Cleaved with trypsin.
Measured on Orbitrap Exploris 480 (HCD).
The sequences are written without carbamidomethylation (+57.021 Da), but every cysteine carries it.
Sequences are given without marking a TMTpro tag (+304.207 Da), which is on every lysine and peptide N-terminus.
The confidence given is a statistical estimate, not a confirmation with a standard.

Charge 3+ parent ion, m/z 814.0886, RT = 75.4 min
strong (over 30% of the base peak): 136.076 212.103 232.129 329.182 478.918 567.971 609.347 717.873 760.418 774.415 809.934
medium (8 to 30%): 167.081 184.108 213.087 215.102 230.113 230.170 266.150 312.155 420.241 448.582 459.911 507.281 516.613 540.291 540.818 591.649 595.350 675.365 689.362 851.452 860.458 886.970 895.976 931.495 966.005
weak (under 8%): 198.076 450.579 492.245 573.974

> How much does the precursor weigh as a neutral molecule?
Subtract 1.00728 from the m/z and multiply the result by 3: 2439.244 Da.

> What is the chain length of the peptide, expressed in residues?
17 residues.

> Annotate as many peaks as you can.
{"y_2 +NV": 232.129, "y_3 +P": 329.182, "y_4 +Y": 492.245, "b_1 +D": 420.241, "b_4^2 +KNN": 540.818, "b_5^2 +H": 609.347, "b_6^2 +C": 689.362, "b_7^2 +G": 717.873, "b_8^2 +I": 774.415, "b_9^2 +A": 809.934, "b_10^2 +T": 860.458, "b_11^2 +A": 895.976, "b_12^2 +A": 931.495, "y_2-17": 215.102, "y_3-17": 312.155, "b_10-18^2": 851.452, "b_11-18^2": 886.970, "b_13-18^2": 966.005, "internal PN-28": 184.108, "internal PN": 212.103, "internal AAS": 230.113, "imm. Y": 136.076}

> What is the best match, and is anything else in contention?
1) DKNNHCGIATAASYPNV: firm, 99%